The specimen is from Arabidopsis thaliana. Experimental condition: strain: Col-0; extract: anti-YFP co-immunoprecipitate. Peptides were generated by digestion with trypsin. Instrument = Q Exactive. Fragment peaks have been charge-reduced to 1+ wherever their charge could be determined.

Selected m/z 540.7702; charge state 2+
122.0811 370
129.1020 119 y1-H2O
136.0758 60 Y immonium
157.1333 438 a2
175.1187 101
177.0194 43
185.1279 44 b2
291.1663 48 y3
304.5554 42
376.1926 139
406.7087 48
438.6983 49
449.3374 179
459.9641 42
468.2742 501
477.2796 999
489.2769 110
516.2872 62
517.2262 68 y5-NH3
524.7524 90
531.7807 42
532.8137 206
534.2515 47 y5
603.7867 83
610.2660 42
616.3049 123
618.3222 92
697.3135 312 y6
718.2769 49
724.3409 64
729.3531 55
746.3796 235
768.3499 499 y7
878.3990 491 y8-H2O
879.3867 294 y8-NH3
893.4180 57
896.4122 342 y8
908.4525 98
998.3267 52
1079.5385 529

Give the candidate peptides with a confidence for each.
{"AIQAYQDGSK": 0.99}

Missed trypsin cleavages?
None present.

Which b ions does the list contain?
b2.